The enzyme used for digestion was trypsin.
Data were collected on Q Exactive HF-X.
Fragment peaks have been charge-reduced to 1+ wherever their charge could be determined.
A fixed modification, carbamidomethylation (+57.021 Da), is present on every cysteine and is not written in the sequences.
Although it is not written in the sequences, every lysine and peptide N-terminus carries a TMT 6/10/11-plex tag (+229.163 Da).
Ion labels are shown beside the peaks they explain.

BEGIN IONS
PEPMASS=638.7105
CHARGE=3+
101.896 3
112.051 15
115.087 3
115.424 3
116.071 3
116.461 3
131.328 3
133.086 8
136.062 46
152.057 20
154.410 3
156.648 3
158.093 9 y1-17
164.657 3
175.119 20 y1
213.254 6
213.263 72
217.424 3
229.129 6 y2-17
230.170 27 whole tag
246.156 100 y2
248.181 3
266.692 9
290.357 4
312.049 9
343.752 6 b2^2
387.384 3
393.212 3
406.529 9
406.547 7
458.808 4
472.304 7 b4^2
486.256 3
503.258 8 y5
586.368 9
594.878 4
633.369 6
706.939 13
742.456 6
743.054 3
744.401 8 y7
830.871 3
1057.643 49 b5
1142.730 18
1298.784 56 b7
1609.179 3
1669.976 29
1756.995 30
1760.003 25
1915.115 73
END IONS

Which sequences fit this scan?
VKQENIQLAADAR
Confidence in the match: very high

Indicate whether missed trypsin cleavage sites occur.
n = 1; after K2.

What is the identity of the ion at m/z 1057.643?
Peak m/z 1057.643 -> b5: the first 5 residues (VKQEN), charge 1+.

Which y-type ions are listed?
y1, y2, y5 and y7.

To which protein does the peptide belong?
Protein Daple (CCDC88C, Q9P219), residues 294 to 306.